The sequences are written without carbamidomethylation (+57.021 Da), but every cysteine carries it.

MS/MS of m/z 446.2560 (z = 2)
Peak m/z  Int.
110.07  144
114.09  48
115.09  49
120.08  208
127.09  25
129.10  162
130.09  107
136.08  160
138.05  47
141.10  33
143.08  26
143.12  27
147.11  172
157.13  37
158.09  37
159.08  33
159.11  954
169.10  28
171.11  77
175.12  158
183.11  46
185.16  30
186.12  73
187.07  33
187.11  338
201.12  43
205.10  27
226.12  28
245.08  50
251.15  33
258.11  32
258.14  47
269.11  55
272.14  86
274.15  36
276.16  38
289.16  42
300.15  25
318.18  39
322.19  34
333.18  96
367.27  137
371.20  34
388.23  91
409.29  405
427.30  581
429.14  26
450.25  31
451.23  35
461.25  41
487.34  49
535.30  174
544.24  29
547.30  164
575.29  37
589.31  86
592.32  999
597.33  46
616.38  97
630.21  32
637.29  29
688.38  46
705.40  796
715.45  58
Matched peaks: y1 = 175.12, y2 = 289.16, y3 = 388.23, y4 = 535.30, y5 = 592.32, y6 = 705.40, b2 = 187.11, y1-NH3 = 158.09, y2-NH3 = 272.14, y3-NH3 = 371.20, y5-NH3 = 575.29, y6-NH3 = 688.38, b2-H2O = 169.10, a2 = 159.11, int IG-CO = 143.12, int IG = 171.11, int GF = 205.10, int IGF = 318.18, imm F = 120.08
Possible peptides:
1. SVIGFVNR (near certain)
Elemental formula: C40H66N12O11 | Monoisotopic mass: 890.4974 Da | Matched intensity: 54% | Measured neutral mass: 890.497 Da

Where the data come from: Protein digestion was performed with trypsin. Fragmentation was carried out by HCD, with Orbitrap Exploris 480 as the instrument.